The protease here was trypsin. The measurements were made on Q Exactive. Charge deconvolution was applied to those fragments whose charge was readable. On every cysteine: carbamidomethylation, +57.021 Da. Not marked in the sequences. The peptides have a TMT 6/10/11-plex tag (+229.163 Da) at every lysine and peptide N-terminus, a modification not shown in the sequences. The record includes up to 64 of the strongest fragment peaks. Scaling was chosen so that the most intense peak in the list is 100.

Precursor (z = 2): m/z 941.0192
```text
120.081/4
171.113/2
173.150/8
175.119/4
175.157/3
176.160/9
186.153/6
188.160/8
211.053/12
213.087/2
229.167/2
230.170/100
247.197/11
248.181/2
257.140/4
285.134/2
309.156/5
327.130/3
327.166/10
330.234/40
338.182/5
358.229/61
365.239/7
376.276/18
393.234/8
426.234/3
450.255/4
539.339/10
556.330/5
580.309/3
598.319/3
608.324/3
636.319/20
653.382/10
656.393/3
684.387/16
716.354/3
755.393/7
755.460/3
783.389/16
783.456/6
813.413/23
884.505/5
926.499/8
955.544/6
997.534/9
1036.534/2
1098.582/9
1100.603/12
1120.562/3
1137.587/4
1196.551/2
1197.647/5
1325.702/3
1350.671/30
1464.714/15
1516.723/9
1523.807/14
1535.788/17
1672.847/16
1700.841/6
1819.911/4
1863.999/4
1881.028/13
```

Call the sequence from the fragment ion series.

Neutral mass 1880.024 Da (precursor m/z 941.0192, 2+).

Reading from the C-terminal end, the y series starts at water plus a proton (19.018):
y1 376.276: +357.258 = K(+229.16)
y2 539.339: +163.063 = Y
y3 653.382: +114.043 = N
y4 813.413: +160.031 = C(+57.02)
y5 926.499: +113.086 = L/I
y6 997.534: +71.035 = A
y7 1098.582: +101.048 = T
y8 1197.647: +99.065 = V
y9 1325.702: +128.055 = Q
y11 1523.807: +198.105 = a gap that could be P + T
Last y -> MH+ (whole peptide): 357.22 = Q with the terminal +229.16

b series (read from the N-terminus; start 1.007, a proton):
b1 358.229: +357.222 = Q with the terminal +229.16
b3 556.330: +198.101 = a gap that could be P + T
b4 684.387: +128.057 = Q
b5 783.456: +99.069 = V
b6 884.505: +101.049 = T
b7 955.544: +71.039 = A

Result: Q[gap 198.101]QVTALCNYK, incomplete where a mass is shown. Any L could be I.

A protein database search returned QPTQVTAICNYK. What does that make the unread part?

198.101 Da is PT, whose residues add up to 198.100.
Its calculated mass is 1880.023 Da, and the precursor gives 1880.024.

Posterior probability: 0.99
Peak identities:
ion	m/z
y1	376.276
y2	539.339
y3	653.382
y4	813.413
y5	926.499
y6	997.534
y7	1098.582
y8	1197.647
y9	1325.702
y11	1523.807
b1	358.229
b3	556.330
b4	684.387
b5	783.456
b6	884.505
b7	955.544
a1	330.234
a4	656.393
a5	755.460
parent	1881.028
internal-PTQ-H2O	309.156
internal-PTQ	327.166
internal-PTQV	426.234
internal-PTQVTA	598.319
intact tag	230.170